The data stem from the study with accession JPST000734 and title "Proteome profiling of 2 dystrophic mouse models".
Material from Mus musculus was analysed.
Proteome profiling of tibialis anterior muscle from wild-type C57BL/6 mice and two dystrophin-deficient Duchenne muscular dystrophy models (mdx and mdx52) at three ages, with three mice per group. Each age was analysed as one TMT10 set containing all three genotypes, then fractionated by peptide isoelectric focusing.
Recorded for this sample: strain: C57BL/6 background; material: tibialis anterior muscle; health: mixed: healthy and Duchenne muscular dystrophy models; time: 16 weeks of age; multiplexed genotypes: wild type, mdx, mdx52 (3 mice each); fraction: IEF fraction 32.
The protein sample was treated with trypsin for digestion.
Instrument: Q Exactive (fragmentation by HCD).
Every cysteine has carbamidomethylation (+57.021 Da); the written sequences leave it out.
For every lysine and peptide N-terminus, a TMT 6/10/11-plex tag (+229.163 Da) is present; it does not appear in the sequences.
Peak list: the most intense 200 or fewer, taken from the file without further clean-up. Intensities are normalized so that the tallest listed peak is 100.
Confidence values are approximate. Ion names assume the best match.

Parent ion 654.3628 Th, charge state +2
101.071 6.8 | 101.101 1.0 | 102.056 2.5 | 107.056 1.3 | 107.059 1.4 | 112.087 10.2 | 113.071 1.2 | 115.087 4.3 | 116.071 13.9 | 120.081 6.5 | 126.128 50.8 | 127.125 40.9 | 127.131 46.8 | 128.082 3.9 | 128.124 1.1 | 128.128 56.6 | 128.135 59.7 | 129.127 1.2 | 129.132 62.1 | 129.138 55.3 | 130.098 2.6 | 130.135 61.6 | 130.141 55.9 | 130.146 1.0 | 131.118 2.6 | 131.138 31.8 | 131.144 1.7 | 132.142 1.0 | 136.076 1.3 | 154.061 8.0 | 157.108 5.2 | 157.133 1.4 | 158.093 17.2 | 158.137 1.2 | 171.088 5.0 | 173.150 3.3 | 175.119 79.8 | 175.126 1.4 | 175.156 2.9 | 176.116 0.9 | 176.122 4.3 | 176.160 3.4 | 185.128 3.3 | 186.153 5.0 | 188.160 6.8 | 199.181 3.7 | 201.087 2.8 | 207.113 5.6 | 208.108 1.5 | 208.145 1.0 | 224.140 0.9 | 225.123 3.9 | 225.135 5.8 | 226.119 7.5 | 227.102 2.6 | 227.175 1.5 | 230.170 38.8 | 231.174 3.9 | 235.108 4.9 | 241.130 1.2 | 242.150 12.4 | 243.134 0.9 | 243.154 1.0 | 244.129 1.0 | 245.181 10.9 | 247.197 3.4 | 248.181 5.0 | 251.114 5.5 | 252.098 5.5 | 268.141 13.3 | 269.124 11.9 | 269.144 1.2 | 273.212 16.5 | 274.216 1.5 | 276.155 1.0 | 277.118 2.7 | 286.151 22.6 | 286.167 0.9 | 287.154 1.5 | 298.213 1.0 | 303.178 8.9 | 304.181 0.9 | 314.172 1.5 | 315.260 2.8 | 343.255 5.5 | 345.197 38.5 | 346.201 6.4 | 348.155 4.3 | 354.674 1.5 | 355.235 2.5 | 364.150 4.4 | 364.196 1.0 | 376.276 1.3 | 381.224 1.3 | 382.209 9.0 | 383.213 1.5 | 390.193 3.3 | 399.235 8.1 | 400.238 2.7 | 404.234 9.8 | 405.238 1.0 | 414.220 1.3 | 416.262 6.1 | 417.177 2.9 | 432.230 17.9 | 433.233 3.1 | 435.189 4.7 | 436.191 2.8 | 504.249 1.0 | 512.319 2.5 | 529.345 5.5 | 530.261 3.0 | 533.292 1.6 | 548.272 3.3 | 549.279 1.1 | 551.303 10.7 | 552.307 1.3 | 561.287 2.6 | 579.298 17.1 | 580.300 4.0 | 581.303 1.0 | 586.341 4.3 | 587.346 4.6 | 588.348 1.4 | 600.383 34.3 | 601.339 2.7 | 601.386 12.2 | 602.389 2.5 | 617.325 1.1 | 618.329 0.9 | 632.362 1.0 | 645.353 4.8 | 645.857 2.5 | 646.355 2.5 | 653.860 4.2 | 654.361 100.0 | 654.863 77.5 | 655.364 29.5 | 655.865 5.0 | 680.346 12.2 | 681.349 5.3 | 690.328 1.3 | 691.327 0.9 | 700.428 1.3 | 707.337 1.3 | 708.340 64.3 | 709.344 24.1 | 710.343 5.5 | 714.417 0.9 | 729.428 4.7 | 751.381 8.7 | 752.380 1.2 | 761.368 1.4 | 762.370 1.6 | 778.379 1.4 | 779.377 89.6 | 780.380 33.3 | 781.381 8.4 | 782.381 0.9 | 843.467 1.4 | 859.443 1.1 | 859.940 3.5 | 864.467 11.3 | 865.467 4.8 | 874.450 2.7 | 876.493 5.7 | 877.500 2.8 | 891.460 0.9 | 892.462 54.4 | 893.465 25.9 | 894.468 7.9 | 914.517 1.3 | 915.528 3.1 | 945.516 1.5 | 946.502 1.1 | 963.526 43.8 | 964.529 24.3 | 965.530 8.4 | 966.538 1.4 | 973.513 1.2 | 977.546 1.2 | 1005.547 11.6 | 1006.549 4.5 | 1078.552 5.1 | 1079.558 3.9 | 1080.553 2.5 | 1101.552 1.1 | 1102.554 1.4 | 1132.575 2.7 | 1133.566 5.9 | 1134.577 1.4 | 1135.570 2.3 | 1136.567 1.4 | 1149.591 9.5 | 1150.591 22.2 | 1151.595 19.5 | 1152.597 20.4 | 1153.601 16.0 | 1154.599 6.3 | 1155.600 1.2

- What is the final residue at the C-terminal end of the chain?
  That is arginine (R).

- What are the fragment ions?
  101.07 → imm Q
102.06 → imm E
112.09 → imm R-NH3
120.08 → imm F
126.13 → tag reporter
127.13 → tag reporter
127.13 → tag reporter
128.12 → tag reporter
128.13 → tag reporter
128.14 → tag reporter
129.13 → tag reporter
129.13 → tag reporter
129.14 → tag reporter
130.14 → tag reporter
130.14 → tag reporter
130.15 → tag reporter
131.14 → tag reporter
131.14 → tag reporter
132.14 → tag reporter M+1
157.11 → y1-H2O+
157.13 → int AL-CO
158.09 → y1-NH3+
175.12 → y1+
185.13 → int AL
199.18 → int LL-CO
201.09 → int EA
207.11 → int SF-CO
227.18 → int LL
230.17 → whole tag
231.17 → whole tag M+1
235.11 → int SF
242.15 → int LQ
243.15 → int LQ M+1
277.12 → int FE
286.15 → y2-NH3+
287.15 → y2-NH3+ M+1
298.21 → int ALL
303.18 → y2+
304.18 → y2+ M+1
314.17 → int EAL
345.20 → b1+
346.20 → b1+ M+1
348.16 → int FEA
355.24 → int LLQ
364.15 → int SFE
399.24 → y3-NH3+
400.24 → y3-NH3+ M+1
404.23 → a2+
405.24 → a2+ M+1
414.22 → b2-H2O+
416.26 → y3+
432.23 → b2+
433.23 → b2+ M+1
435.19 → int SFEA
436.19 → int SFEA M+1
512.32 → y4-NH3+
529.35 → y4+
551.30 → a3+
552.31 → a3+ M+1
561.29 → b3-H2O+
579.30 → b3+
580.30 → b3+ M+1
581.30 → b3+ M+2
600.38 → y5+
601.39 → y5+ M+1
602.39 → y5+ M+2
645.35 → precursor-H2O++
645.86 → precursor-H2O++ M+1
646.36 → precursor-H2O++ M+2
654.36 → precursor++
654.86 → precursor++ M+1
655.36 → precursor++ M+2
655.87 → precursor++ M+3
680.35 → a4+
681.35 → a4+ M+1
690.33 → b4-H2O+
691.33 → b4-H2O+ M+1
708.34 → b4+
709.34 → b4+ M+1
710.34 → b4+ M+2
729.43 → y6+
751.38 → a5+
752.38 → a5+ M+1
761.37 → b5-H2O+
779.38 → b5+
780.38 → b5+ M+1
781.38 → b5+ M+2
782.38 → b5+ M+3
864.47 → a6+
865.47 → a6+ M+1
874.45 → b6-H2O+
876.49 → y7+
877.50 → y7+ M+1
892.46 → b6+
893.47 → b6+ M+1
894.47 → b6+ M+2
945.52 → y8-H2O+
946.50 → y8-NH3+
963.53 → y8+
964.53 → y8+ M+1
965.53 → y8+ M+2
966.54 → y8+ M+3
977.55 → a7+
1005.55 → b7+
1006.55 → b7+ M+1

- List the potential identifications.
  DSFEALLQR
Estimated confidence: firm
Other contenders: n/a